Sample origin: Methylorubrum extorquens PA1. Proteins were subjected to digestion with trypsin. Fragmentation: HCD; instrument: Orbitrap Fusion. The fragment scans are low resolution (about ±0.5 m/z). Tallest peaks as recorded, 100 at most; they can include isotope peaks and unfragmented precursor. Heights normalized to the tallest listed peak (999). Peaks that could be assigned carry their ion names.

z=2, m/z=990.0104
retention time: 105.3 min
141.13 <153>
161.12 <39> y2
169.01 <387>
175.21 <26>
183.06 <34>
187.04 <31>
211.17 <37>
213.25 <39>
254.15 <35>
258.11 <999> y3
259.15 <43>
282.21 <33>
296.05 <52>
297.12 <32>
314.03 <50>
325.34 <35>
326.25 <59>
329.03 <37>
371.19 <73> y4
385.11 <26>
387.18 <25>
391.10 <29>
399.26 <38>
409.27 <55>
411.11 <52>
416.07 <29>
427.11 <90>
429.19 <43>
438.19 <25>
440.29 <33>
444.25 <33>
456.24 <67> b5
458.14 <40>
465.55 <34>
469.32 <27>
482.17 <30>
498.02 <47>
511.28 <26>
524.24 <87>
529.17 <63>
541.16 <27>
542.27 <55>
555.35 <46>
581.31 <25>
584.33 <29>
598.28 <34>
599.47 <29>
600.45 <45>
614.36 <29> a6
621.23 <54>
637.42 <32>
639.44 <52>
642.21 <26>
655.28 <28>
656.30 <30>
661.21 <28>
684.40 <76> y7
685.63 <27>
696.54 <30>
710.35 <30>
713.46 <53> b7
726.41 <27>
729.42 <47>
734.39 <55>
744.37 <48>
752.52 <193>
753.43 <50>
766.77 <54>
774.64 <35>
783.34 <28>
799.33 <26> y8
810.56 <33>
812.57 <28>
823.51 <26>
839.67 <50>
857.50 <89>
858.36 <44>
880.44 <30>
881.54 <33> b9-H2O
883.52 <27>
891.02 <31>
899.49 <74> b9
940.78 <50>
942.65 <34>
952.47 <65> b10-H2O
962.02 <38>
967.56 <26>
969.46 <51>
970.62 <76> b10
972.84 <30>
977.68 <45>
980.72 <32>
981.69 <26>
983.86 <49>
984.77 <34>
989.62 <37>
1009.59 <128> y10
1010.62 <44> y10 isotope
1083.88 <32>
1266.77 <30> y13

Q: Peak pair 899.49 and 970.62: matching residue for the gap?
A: Difference 71.13, in line with alanine (A) (residue mass 71.04).

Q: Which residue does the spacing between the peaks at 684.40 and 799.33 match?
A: The spacing comes out at 114.93. That corresponds to aspartate (D), residue mass 115.03.

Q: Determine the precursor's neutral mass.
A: The value is 1978.006 Da, the product of (m/z − 1.00728) and 2.

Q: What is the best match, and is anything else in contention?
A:
1. ALISAWAEGAPIDPDTLPAA [0.98]